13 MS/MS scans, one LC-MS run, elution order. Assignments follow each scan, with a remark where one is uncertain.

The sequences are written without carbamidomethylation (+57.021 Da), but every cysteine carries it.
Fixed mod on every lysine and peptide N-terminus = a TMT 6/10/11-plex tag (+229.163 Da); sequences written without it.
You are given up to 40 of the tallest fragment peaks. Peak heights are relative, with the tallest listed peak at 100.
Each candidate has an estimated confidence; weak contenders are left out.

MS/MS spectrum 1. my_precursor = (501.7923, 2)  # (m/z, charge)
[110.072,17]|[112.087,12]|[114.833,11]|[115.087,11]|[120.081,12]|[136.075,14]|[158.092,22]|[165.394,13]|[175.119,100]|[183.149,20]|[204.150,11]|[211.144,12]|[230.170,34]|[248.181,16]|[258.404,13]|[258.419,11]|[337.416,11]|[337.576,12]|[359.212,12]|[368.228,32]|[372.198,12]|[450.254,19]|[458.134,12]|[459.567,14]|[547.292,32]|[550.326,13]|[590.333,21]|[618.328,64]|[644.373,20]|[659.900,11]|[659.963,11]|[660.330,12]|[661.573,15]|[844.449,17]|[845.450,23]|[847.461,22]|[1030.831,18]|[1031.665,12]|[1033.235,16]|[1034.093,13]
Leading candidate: none found
Neutral mass: 1001.570 Da

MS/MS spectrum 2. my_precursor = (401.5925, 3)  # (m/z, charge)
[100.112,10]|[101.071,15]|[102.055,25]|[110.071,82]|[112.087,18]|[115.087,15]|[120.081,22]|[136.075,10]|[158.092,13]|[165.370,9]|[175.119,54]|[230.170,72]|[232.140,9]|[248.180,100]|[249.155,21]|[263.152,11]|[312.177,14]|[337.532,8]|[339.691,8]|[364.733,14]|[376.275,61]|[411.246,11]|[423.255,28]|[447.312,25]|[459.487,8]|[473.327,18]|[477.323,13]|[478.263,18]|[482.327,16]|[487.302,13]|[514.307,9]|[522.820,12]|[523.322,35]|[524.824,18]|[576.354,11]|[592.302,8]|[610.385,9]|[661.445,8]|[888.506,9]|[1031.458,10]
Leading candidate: no confident match
Neutral mass: 1201.756 Da

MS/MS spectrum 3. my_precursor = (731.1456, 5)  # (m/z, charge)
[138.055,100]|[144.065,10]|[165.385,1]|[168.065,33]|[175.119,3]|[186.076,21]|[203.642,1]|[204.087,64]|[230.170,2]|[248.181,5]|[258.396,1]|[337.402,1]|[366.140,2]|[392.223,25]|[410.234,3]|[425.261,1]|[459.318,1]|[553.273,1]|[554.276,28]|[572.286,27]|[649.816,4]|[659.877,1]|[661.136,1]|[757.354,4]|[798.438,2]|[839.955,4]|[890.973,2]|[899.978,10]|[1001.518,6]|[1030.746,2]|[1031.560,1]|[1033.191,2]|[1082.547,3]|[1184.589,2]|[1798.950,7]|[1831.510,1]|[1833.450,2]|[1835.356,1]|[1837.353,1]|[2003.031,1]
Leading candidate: none found
Neutral mass: 3650.692 Da

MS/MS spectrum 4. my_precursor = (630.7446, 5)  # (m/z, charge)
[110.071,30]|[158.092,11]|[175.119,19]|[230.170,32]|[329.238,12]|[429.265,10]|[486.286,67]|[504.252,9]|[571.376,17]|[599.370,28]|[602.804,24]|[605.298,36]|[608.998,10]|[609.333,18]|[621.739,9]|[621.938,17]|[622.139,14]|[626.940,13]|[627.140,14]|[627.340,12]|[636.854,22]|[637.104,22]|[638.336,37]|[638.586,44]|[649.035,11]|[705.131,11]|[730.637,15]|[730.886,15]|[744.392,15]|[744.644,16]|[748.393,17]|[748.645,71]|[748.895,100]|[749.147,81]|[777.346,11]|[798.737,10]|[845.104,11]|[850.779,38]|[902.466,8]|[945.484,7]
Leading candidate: not identified
Neutral mass: 3148.687 Da

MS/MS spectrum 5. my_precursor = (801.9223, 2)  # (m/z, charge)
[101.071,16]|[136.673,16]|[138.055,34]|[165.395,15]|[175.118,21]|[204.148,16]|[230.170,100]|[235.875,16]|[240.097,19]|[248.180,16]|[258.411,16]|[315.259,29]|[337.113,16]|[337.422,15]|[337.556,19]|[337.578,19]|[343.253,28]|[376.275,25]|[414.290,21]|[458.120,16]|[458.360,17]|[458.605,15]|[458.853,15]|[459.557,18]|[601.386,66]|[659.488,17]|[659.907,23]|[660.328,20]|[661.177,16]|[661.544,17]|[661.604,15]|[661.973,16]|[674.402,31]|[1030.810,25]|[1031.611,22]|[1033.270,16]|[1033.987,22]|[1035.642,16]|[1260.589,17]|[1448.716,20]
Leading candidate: no peptide assigned
Neutral mass: 1601.830 Da

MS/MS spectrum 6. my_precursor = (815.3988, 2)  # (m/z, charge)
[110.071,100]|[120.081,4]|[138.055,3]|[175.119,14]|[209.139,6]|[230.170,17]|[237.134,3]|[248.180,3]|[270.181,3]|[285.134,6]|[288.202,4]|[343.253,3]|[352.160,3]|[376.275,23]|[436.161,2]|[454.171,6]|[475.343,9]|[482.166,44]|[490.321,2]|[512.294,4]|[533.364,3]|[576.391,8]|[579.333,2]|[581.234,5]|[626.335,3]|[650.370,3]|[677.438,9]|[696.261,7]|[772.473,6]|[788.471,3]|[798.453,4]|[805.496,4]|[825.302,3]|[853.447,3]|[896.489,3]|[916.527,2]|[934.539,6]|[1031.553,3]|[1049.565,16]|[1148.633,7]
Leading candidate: unidentified
Neutral mass: 1628.783 Da

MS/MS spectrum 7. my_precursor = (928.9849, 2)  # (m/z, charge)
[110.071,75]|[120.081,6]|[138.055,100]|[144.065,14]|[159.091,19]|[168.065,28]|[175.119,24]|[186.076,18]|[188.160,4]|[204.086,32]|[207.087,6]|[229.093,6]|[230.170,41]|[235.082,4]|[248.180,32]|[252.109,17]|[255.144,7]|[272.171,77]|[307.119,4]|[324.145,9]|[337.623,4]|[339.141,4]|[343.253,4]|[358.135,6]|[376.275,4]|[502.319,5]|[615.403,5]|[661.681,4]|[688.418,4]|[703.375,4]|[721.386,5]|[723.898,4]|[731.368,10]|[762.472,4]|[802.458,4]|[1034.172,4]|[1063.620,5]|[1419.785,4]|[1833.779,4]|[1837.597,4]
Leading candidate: unknown
Neutral mass: 1855.955 Da

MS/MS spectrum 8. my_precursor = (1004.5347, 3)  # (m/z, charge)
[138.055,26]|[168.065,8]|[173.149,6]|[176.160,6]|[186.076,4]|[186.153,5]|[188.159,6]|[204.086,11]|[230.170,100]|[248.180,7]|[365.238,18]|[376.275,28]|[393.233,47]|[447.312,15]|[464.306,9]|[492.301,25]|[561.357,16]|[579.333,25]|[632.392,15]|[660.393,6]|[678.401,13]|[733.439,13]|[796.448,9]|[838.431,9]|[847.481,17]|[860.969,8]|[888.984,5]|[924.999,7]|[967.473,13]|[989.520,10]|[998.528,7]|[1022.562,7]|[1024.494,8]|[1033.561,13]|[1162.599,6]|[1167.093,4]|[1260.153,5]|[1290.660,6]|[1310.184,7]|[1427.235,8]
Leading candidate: no reliable match
Neutral mass: 3010.582 Da

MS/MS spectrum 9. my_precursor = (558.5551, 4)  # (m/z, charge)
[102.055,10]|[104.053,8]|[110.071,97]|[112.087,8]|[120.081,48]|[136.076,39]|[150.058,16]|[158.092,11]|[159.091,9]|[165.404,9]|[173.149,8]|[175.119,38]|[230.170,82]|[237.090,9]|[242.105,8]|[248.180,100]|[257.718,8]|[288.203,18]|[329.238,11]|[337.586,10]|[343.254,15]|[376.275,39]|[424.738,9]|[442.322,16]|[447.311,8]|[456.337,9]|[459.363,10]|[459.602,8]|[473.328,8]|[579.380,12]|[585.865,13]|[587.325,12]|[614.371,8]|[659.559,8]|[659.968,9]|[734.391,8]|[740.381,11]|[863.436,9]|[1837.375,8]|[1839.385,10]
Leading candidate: unassigned
Neutral mass: 2230.191 Da

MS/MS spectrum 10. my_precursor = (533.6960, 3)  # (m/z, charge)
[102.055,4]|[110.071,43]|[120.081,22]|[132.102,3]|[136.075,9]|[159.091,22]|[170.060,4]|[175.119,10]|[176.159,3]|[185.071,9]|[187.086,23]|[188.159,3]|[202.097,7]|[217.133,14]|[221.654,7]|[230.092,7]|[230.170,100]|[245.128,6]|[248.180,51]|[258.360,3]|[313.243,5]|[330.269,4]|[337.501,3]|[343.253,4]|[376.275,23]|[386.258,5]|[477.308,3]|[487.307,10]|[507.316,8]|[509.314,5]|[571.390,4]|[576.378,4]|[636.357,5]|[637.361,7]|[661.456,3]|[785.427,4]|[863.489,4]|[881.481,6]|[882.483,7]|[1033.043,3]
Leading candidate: no peptide assigned
Neutral mass: 1598.066 Da

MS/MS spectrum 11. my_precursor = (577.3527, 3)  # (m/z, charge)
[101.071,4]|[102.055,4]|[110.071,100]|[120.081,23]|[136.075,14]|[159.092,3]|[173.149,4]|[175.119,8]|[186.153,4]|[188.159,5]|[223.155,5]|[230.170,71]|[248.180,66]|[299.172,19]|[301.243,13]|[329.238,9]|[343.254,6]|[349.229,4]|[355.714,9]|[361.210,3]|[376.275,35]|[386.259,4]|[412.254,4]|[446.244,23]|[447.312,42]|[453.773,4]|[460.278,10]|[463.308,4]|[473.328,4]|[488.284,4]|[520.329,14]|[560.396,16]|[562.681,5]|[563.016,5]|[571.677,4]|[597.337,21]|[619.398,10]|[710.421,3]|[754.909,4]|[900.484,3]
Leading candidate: unknown
Neutral mass: 1729.036 Da

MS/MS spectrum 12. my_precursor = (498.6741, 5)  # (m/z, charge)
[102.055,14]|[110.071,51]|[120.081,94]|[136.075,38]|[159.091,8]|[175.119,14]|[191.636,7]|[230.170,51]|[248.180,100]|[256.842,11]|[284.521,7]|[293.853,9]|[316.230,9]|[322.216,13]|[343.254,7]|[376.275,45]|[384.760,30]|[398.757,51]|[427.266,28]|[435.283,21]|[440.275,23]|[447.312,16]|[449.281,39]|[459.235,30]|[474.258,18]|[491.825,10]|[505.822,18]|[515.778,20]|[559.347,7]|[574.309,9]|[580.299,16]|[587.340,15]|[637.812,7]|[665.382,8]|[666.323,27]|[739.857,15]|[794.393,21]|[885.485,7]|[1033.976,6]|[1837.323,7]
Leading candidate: none found
Neutral mass: 2488.334 Da

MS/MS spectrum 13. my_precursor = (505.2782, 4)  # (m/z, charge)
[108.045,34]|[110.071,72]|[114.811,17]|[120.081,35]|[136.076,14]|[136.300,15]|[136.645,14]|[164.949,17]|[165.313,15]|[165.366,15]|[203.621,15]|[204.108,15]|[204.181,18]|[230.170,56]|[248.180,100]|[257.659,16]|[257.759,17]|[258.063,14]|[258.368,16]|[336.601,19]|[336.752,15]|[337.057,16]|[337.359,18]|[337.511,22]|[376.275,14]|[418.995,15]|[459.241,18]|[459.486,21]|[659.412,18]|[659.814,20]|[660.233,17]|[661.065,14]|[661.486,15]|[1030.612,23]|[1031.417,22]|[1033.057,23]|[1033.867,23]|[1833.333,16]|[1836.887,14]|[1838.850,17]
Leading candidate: not identified
Neutral mass: 2017.084 Da

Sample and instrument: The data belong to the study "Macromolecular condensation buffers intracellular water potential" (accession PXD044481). Biological source: Mus musculus. Sample conditions: material: primary lung fibroblasts; tmt channels: control, hypoosmotic, hyperosmotic, low temperature, high temperature (duplicates) mixed in one run. Protease for the digest: trypsin. MS instrument: Q Exactive | fragmentation: HCD.